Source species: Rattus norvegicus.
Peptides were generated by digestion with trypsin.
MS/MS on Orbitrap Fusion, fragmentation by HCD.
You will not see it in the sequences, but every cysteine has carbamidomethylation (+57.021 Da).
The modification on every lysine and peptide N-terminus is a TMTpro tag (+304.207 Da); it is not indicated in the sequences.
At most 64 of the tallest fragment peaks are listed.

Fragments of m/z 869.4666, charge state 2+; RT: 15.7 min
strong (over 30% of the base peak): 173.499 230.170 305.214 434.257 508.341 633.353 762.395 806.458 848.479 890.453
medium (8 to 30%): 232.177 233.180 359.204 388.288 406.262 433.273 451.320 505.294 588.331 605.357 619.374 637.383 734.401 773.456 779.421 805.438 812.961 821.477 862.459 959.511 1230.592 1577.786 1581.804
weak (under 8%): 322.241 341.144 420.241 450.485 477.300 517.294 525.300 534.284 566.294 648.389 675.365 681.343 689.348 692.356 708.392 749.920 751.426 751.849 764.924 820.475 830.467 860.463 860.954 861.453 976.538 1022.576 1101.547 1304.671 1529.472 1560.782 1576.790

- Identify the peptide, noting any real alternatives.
  EAQEQPNEGK
Posterior probability: 0.99

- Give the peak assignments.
  451.320 = y1, 508.341 = y2, 637.383 = y3, 751.426 = y4, 848.479 = y5, 976.538 = y6, 1304.671 = y9, 434.257 = b1, 505.294 = b2, 633.353 = b3, 762.395 = b4, 890.453 = b5, 1101.547 = b7, 1230.592 = b8, 619.374 = y3-H2O, 734.401 = y4-NH3, 830.467 = y5-H2O, 959.511 = y6-NH3, 406.262 = a1, 477.300 = a2, 605.357 = a3, 862.459 = a5, 860.463 = prec-H2O++, 860.954 = prec-NH3++, 341.144 = internal PNE, 305.214 = cleaved tag, 861.453 = prec-NH3++ isotope

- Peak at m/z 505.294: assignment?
  m/z 505.294 = b2; the first 2 residues (EA), charge 1+.

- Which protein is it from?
  Roundabout homolog 1 (Robo1, O55005), residues 1552 to 1561 (not unique: other genes encoding it, 1).